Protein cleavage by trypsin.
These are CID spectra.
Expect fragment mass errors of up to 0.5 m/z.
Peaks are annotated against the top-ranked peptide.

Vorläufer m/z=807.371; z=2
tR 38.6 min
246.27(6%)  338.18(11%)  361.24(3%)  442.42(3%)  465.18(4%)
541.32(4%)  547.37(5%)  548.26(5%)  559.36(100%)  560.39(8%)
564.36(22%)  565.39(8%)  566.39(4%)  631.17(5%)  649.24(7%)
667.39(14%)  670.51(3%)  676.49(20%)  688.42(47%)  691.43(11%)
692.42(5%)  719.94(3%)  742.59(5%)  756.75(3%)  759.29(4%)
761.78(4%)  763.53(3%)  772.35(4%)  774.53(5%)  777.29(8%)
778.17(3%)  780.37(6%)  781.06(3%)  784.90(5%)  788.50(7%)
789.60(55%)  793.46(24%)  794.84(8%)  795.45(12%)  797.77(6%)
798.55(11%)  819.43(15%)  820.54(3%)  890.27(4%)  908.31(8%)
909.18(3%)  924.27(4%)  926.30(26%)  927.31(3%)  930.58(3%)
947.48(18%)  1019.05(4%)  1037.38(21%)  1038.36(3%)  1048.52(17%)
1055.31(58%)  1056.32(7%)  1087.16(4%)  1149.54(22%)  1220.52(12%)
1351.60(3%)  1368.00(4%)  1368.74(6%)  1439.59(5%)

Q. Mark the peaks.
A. y2 +AR 246.27 | y3 +D 361.24 | y5 +PT 559.36 | y6 +E 688.42 | y7 +M 819.43 | y8 +Q 947.48 | y9 +T 1048.52 | y10 +T 1149.54 | y11 +A 1220.52 | y12++ +M 676.49 | b4 465.18 | b6 +TT 667.39 | b7 +Q 795.45 | b9 +ME 1055.31 | b12 +PTD 1368.74 | b13 +A 1439.59 | y5-H2O 541.32 | b5-H2O 548.26 | b8-H2O 908.31 | b9-H2O 1037.38 | prec-H2O++ 798.55 | y5 isotope 560.39 | y7 isotope 820.54 | b8-H2O isotope 909.18 | b9-H2O isotope 1038.36 | b9 isotope 1056.32

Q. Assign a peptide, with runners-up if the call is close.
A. VYMATTQMEPTDAR
Confidence in the match: 0.99
Lower-ranked matches: n/a

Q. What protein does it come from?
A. Aminopeptidase N (A0A8W8MFB7), residues 1142 to 1155 (other genes whose proteins hold it: 1).

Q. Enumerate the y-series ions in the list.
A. y2, y3, y5, y6, y7, y8, y9, y10, y11 and y12.

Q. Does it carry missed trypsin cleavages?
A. The peptide contains none.